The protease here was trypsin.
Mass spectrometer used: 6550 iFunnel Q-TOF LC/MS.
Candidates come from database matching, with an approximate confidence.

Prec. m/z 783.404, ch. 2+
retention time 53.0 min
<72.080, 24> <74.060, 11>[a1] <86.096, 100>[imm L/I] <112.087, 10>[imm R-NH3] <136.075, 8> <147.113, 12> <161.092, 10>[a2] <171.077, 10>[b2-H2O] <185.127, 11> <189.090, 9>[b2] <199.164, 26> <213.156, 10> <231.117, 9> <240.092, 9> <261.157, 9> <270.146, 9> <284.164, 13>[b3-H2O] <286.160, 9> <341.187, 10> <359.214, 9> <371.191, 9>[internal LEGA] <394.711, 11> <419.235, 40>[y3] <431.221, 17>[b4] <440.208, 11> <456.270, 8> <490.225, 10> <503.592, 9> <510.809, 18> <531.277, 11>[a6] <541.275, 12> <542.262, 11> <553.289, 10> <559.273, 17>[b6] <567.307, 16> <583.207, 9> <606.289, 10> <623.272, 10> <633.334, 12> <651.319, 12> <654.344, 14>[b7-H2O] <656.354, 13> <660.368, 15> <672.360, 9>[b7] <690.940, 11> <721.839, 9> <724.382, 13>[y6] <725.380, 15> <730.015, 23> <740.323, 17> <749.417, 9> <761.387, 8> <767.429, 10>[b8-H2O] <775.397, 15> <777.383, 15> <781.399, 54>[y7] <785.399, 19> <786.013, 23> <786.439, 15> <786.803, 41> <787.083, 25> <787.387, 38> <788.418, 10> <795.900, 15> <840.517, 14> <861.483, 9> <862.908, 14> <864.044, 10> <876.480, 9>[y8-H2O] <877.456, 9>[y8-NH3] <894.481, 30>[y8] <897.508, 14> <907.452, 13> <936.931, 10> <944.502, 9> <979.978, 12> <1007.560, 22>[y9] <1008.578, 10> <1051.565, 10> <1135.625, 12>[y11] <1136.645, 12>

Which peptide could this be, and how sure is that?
{"TSLEGALLGTGFPFR": "very likely"}

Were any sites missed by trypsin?
Zero.

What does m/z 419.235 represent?
It is y3 at m/z 419.235: the last 3 residues (PFR), charge 1+.